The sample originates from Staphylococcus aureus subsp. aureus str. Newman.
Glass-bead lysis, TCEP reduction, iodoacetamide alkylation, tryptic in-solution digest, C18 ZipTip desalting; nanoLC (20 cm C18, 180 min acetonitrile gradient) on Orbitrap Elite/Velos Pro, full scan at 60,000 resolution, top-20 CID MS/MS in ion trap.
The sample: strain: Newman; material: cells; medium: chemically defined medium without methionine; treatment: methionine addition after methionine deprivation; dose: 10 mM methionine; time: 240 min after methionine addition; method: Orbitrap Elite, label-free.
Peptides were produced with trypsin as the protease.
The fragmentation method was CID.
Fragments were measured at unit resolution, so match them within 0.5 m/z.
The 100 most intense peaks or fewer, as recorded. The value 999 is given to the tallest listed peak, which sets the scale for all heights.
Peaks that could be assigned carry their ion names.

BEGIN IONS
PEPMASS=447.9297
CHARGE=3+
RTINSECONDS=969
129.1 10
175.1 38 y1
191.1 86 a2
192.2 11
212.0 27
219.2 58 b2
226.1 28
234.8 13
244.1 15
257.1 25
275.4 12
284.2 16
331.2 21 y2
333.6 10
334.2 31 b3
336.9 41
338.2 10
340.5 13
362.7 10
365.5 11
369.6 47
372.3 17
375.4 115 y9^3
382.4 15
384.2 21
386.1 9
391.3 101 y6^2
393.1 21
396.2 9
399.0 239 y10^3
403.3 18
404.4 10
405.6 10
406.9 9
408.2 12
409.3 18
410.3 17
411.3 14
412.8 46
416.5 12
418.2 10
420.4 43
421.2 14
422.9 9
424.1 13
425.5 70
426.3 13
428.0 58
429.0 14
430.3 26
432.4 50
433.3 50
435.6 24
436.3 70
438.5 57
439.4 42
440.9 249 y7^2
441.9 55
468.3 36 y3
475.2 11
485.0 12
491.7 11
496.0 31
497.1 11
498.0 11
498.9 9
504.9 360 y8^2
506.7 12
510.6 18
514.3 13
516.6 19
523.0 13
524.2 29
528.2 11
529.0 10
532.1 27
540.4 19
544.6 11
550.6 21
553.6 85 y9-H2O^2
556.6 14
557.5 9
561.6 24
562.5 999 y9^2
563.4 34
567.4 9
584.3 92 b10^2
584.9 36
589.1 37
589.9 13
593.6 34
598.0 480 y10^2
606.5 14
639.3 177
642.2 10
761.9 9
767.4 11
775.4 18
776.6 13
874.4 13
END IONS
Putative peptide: FADKVTIVHRR
Match probability: 0.99
Alternative assignments: none
Modifications: none | Molecular formula: C60H100N20O15 | Precursor error: -0.3 ppm | Intensity explained: 60% | Protein match: Thioredoxin reductase (trxB, P66010) | Residues: 166-176 | Species: Staphylococcus aureus